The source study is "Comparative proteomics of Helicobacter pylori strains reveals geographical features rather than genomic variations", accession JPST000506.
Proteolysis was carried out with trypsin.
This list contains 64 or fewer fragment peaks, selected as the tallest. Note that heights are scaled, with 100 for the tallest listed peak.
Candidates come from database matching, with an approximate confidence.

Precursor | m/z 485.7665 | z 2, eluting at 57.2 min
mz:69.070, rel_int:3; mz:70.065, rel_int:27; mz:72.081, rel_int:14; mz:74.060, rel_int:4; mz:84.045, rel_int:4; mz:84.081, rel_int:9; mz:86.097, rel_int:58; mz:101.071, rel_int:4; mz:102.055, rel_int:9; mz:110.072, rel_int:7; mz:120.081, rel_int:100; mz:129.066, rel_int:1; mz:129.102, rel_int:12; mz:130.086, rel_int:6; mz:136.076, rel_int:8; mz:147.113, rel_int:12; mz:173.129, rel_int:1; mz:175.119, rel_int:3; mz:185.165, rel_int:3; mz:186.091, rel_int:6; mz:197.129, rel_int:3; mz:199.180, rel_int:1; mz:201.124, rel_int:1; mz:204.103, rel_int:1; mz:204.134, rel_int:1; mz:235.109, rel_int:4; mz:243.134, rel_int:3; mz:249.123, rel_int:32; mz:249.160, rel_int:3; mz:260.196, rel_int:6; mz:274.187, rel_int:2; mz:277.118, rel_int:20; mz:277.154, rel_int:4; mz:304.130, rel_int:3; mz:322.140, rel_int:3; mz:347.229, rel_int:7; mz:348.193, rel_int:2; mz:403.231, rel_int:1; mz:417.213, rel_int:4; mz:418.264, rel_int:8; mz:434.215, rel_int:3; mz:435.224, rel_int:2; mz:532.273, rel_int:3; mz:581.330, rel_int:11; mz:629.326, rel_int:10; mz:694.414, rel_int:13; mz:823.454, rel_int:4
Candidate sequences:
1. FEIYASLK (almost certain)
Molecular formula: C47H71N9O13; Monoisotopic mass: 969.5171 Da; Explained intensity: 77%; Bond coverage: 7 of 7; Protein: Glutamyl-tRNA reductase (hemA, P56125); Organism: Helicobacter pylori; Order taken from the database: none
Labelled peaks:
mz:69.070, rel_int:3, id:?; mz:70.065, rel_int:27, id:?; mz:72.081, rel_int:14, id:?; mz:74.060, rel_int:4, id:?; mz:84.045, rel_int:4, id:imm E-H2O; mz:84.081, rel_int:9, id:imm K-NH3; mz:86.097, rel_int:58, id:imm L/I; mz:101.071, rel_int:4, id:?; mz:102.055, rel_int:9, id:imm E; mz:110.072, rel_int:7, id:?; mz:120.081, rel_int:100, id:imm F; mz:129.066, rel_int:1, id:?; mz:129.102, rel_int:12, id:y1-H2O; mz:130.086, rel_int:6, id:y1-NH3; mz:136.076, rel_int:8, id:imm Y; mz:147.113, rel_int:12, id:y1; mz:173.129, rel_int:1, id:?; mz:175.119, rel_int:3, id:?; mz:185.165, rel_int:3, id:?; mz:186.091, rel_int:6, id:?; mz:197.129, rel_int:3, id:?; mz:199.180, rel_int:1, id:?; mz:201.124, rel_int:1, id:y4-NH3²⁺; mz:204.103, rel_int:1, id:?; mz:204.134, rel_int:1, id:?; mz:235.109, rel_int:4, id:internal-YA; mz:243.134, rel_int:3, id:internal-EI; mz:249.123, rel_int:32, id:a2; mz:249.160, rel_int:3, id:internal-IY-CO; mz:260.196, rel_int:6, id:y2; mz:274.187, rel_int:2, id:?; mz:277.118, rel_int:20, id:b2; mz:277.154, rel_int:4, id:internal-IY; mz:304.130, rel_int:3, id:internal-YAS-H2O; mz:322.140, rel_int:3, id:internal-YAS; mz:347.229, rel_int:7, id:y3; mz:348.193, rel_int:2, id:internal-IYA; mz:403.231, rel_int:1, id:y7-H2O²⁺; mz:417.213, rel_int:4, id:?; mz:418.264, rel_int:8, id:y4; mz:434.215, rel_int:3, id:?; mz:435.224, rel_int:2, id:internal-IYAS; mz:532.273, rel_int:3, id:?; mz:581.330, rel_int:11, id:y5; mz:629.326, rel_int:10, id:?; mz:694.414, rel_int:13, id:y6; mz:823.454, rel_int:4, id:y7